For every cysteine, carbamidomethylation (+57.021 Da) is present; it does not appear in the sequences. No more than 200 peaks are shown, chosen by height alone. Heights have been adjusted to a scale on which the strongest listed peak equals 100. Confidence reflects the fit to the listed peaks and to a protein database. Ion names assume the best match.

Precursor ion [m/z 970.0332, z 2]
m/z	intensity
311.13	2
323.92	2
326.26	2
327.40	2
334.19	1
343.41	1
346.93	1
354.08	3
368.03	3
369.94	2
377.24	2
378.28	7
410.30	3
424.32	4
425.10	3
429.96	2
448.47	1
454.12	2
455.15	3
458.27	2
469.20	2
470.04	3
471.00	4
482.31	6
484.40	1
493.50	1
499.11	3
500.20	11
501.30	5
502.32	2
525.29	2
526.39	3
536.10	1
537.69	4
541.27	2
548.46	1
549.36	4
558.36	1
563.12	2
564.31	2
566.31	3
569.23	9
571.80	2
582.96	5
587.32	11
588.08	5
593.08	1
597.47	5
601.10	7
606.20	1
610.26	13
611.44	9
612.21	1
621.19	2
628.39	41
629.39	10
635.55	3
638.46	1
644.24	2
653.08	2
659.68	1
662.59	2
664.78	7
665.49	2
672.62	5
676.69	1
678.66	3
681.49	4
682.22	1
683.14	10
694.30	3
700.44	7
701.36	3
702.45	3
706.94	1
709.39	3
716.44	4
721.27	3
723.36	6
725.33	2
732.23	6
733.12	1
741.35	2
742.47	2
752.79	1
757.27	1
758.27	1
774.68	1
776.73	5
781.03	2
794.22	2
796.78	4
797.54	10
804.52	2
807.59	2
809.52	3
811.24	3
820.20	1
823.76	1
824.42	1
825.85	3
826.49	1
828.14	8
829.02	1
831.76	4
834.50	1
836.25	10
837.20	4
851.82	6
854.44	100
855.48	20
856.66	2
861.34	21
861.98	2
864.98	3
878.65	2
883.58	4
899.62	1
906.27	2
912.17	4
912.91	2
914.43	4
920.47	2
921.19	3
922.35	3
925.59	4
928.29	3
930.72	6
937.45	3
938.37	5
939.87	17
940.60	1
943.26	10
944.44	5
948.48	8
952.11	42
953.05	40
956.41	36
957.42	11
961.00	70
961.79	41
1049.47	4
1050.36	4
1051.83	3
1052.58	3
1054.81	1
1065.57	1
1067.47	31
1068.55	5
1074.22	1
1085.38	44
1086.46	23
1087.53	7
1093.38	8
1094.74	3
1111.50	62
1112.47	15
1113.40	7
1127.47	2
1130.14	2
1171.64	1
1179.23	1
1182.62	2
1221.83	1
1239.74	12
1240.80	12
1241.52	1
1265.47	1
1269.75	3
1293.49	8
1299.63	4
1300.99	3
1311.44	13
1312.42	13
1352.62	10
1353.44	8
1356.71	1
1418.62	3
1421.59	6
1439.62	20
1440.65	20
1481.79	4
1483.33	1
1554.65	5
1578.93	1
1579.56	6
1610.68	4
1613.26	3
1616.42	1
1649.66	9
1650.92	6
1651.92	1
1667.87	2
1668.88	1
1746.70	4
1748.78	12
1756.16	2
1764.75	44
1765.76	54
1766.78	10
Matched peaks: 311.13 [b3-18] | 500.20 [y4] | 501.30 [y4+i] | 569.23 [b5-18] | 587.32 [b5] | 610.26 [y5-18] | 628.39 [y5] | 629.39 [y5+i] | 683.14 [b6-17] | 811.24 [b7-17] | 828.14 [b7] | 829.02 [b7+i] | 836.25 [y7-18] | 837.20 [y7-18+i] | 854.44 [y7] | 855.48 [y7+i] | 938.37 [b8-18] | 956.41 [b8] | 957.42 [b8+i] | 961.00 [precursor-18^2] | 1067.47 [b9-18] | 1085.38 [b9] | 1086.46 [b9+i] | 1093.38 [y9-18] | 1111.50 [y9] | 1112.47 [y9+i] | 1239.74 [y10] | 1293.49 [b11-18] | 1311.44 [b11] | 1312.42 [b11+i] | 1352.62 [y11] | 1353.44 [y11+i] | 1421.59 [b12-18] | 1439.62 [b12] | 1440.65 [b12+i] | 1481.79 [y12] | 1610.68 [y13] | 1649.66 [b14] | 1764.75 [b15] | 1765.76 [b15+i]
Suggested sequence: VTQEEIKKEPEKPIDR
Certainty: 99%
Formula: C84H143N23O29
Cleavages seen: 11 of 15
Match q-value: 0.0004
Organism: Homo sapiens
Order not fixed by the main ion series: V1-Q3, P10-E11, P13-I14

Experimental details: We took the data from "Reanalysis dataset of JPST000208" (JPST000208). This one is from Homo sapiens. Sample conditions: material: cultured cells; health: colorectal cancer; mixed cell lines: SW480 (non-metastatic) and SW620 (metastatic). Enzymatic digestion was performed using trypsin. Instrument: LTQ Orbitrap Velos. MS2 resolution: low (0.5 m/z tolerance).